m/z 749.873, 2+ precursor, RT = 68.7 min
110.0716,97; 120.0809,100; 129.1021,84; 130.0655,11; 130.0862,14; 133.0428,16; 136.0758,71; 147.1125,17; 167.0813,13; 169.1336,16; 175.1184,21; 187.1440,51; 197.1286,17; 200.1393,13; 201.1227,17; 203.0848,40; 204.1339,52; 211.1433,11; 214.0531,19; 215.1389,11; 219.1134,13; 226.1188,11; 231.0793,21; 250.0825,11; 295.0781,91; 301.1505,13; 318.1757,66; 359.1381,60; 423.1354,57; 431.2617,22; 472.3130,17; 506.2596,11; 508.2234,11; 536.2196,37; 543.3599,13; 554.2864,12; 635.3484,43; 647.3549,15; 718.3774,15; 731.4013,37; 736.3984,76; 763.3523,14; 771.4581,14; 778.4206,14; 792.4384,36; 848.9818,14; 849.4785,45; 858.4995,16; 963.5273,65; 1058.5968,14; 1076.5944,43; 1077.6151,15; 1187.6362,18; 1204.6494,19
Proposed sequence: M(+15.99)M(+15.99)QINLTGFLNGK (prob. 0.99)
Formula: C64H107N17O20S2 | Theoretical neutral mass: 1497.7320 Da | Share of listed intensity explained: 64% | Cleavages seen: 10 of 12 | Source protein: Serine/arginine repetitive matrix protein 1 (Srrm1, Q52KI8) | Taxon: Mus musculus | Neutral mass: 1497.731 Da | Residues whose order the peaks leave open: G8-F9
Annotated peaks: 120.0809 imm. F, 129.1021 y1-18, 130.0862 y1-17, 147.1125 y1, 187.1440 internal LT-28, 197.1286 internal LT-18, 204.1339 y2, 215.1389 internal LT, 231.0793 b2-64, 295.0781 b2, 301.1505 y3-17, 318.1757 y3, 359.1381 b3-64, 423.1354 b3, 431.2617 y4, 508.2234 a4, 536.2196 b4, 635.3484 y6, 718.3774 y7-18, 736.3984 y7, 763.3523 b6, 849.4785 y8, 963.5273 y9, 1058.5968 y10-18, 1076.5944 y10, 1187.6362 y11-17, 1204.6494 y11

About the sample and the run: The sample was sourced from Mus musculus. Experimental condition: material: macrophages; treatment: interleukin-4; extract: K-ε-GG ubiquitin remnant peptide enrichment. The digesting enzyme was trypsin. The spectra come from Q Exactive, and fragmentation was by HCD.